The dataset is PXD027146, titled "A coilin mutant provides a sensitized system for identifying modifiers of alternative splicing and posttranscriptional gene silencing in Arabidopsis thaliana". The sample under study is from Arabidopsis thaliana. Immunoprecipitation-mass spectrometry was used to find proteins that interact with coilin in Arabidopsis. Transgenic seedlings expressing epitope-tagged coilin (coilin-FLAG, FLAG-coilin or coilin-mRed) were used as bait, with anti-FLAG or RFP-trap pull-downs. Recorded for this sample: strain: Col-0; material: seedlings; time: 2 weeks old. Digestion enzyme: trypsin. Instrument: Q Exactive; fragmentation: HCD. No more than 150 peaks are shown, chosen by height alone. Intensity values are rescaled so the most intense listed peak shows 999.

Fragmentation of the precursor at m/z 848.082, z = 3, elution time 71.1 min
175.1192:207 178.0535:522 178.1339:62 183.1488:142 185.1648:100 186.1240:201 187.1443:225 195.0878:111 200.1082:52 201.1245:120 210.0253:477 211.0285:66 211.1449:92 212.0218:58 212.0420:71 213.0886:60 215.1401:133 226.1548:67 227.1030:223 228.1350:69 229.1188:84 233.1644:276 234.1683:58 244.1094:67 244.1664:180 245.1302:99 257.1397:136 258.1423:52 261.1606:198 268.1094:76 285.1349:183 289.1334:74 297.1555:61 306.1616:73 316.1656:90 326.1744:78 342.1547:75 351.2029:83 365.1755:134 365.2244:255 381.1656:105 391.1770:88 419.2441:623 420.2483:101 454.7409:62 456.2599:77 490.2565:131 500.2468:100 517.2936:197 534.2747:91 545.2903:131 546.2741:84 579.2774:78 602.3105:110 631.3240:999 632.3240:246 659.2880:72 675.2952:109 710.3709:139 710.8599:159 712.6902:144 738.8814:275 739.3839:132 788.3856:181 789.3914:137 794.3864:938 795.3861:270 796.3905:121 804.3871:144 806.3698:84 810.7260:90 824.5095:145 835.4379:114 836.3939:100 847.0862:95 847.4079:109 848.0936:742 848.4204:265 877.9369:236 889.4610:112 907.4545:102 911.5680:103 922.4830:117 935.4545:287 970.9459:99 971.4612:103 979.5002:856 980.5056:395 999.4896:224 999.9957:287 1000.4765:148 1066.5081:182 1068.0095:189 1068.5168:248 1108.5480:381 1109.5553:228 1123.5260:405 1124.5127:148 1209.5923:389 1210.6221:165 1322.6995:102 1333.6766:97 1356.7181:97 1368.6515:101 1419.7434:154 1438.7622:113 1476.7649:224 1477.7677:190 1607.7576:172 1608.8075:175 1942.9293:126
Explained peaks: 175.1192 y1, 183.1488 PL-CO internal, 186.1240 GK internal, 187.1443 LT-CO internal, 195.0878 HG internal, 201.1245 DI-CO internal, 211.1449 PL internal, 213.0886 PD internal, 215.1401 LT internal, 229.1188 DI internal, 233.1644 a2, 234.1683 a2 isotope, 244.1094 GW internal, 245.1302 IM internal, 257.1397 FH-CO internal, 258.1423 FH-CO internal isotope, 261.1606 b2, 285.1349 FH internal, 289.1334 y2-NH3, 306.1616 y2, 316.1656 y5^2, 326.1744 PDI internal, 342.1547 FHG internal, 381.1656 HGW internal, 391.1770 GWF internal, 419.2441 y3, 420.2483 y3 isotope, 490.2565 y8^2, 517.2936 a4, 534.2747 y4, 545.2903 b4, 546.2741 y9-NH3^2, 602.3105 b5, 631.3240 y5, 632.3240 y5 isotope, 710.3709 y12^2, 738.8814 y13^2, 739.3839 y13^2 isotope, 788.3856 b6, 789.3914 b6 isotope, 794.3864 y6, 795.3861 y6 isotope, 796.3905 y6 2nd isotope, 804.3871 y14^2, 848.0936 parent^3, 848.4204 parent^3 isotope, 877.9369 y15^2, 922.4830 y7, 935.4545 b7, 979.5002 y8, 980.5056 y8 isotope, 999.4896 y17^2, 999.9957 y17^2 isotope, 1066.5081 b8, 1068.0095 y18^2, 1068.5168 y18^2 isotope, 1108.5480 y9, 1109.5553 y9 isotope, 1123.5260 b9, 1209.5923 y10, 1322.6995 y11, 1333.6766 b11, 1419.7434 y12, 1476.7649 y13, 1477.7677 y13 isotope
Matches:
1. IFFHGWFMGPLTEGKYPDIMR [0.99]
Modifications: none | Molecular formula: C122H172N28O28S2 | Measured neutral mass: 2541.224 Da